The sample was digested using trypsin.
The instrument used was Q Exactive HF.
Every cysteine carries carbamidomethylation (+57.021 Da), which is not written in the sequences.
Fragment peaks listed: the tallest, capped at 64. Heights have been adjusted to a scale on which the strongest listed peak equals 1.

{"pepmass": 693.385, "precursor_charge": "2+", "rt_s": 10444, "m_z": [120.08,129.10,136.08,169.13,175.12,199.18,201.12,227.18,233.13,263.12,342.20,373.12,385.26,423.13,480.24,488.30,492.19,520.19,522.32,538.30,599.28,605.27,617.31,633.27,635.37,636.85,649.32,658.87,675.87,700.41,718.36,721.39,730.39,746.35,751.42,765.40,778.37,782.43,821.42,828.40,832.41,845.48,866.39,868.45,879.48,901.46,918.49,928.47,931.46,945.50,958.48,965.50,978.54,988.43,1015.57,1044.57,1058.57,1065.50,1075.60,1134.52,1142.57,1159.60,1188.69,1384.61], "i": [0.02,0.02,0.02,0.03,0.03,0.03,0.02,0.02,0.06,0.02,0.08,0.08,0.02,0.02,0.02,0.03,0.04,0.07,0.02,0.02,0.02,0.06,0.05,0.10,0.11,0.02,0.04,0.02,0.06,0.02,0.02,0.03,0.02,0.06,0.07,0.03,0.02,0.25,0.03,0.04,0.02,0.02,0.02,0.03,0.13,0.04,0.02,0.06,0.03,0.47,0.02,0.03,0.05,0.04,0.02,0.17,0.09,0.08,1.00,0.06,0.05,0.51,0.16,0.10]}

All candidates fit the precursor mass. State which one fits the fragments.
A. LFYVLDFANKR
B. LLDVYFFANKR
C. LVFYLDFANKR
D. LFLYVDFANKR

The answer is B, LLDVYFFANKR.

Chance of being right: 0.99
Labelled peaks: 1159.60 [y9]; 945.50 [y7]; 782.43 [y6]; 1044.57 [y8]; 635.37 [y5]; 342.20 [b3]; 928.47 [y7-NH3]; 1142.57 [y9-NH3]; 175.12 [y1]; 765.40 [y6-NH3]; 199.18 [a2]; 488.30 [y4]; 120.08 [imm F]; 136.08 [imm Y]; 636.85 [y10 2+]; 227.18 [b2]
Further peaks fit a co-eluting peptide: M(+15.99)IPCDFLIPVQTQHPIR, 3+, precursor 694.36. Ions: 385.26 [y3]; 522.32 [y4]; 751.42 [y6]; 879.48 [y7]; 1075.60 [y9]; 1188.69 [y10]